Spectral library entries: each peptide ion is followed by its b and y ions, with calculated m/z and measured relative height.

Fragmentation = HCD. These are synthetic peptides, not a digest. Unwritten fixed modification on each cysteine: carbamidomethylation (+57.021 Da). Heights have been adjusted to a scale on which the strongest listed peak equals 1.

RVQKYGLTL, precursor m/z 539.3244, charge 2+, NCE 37
[132.102, 0.481] "y1";[233.150, 1.000] "y2";[256.177, 0.113] "b2";[338.200, 0.061] "b5²⁺";[366.711, 0.293] "b6²⁺"
[384.235, 0.685] "b3";[423.253, 0.107] "b7²⁺";[473.777, 0.170] "b8²⁺";[512.330, 0.694] "b4";[675.394, 0.374] "b5"
[732.415, 0.840] "b6";[845.499, 0.691] "b7"

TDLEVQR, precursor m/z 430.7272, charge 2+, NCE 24
[175.119, 0.233] "y1";[217.082, 0.637] "b2";[303.178, 0.147] "y2";[322.690, 0.152] "y5²⁺";[330.166, 0.166] "b3"
[402.246, 0.404] "y3";[531.289, 0.748] "y4";[644.373, 1.000] "y5";[759.400, 0.256] "y6"

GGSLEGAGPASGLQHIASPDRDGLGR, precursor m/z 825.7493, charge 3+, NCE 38
[115.050, 0.029] "b2";[175.119, 0.205] "y1";[202.082, 0.329] "b3";[232.140, 0.051] "y2";[315.166, 0.057] "b4"
[337.191, 0.056] "y6²⁺";[345.224, 0.018] "y3";[402.246, 1.000] "y4";[443.230, 0.027] "y8²⁺";[444.209, 0.028] "b5"
[486.746, 0.044] "y9²⁺";[501.230, 0.015] "b6";[517.273, 0.192] "y5";[522.265, 0.062] "y10²⁺";[572.267, 0.011] "b7"
[578.807, 0.038] "y11²⁺";[647.337, 0.150] "y12²⁺";[673.374, 0.155] "y6";[711.366, 0.075] "y13²⁺";[767.908, 0.052] "y14²⁺"
[788.401, 0.026] "y7";[796.419, 0.147] "y15²⁺";[839.935, 0.189] "y16²⁺";[844.424, 0.016] "b19²⁺";[875.453, 0.106] "y17²⁺"
[885.454, 0.030] "y8";[923.980, 0.341] "y18²⁺";[952.490, 0.425] "y19²⁺";[972.486, 0.028] "y9";[979.988, 0.028] "b21²⁺"
[988.009, 0.121] "y20²⁺";[1016.520, 0.430] "y21²⁺";[1043.523, 0.030] "y10";[1081.041, 0.123] "y22²⁺";[1137.583, 0.040] "y23²⁺"
[1156.607, 0.024] "y11";[1293.666, 0.017] "y12";[1503.755, 0.047] "b17"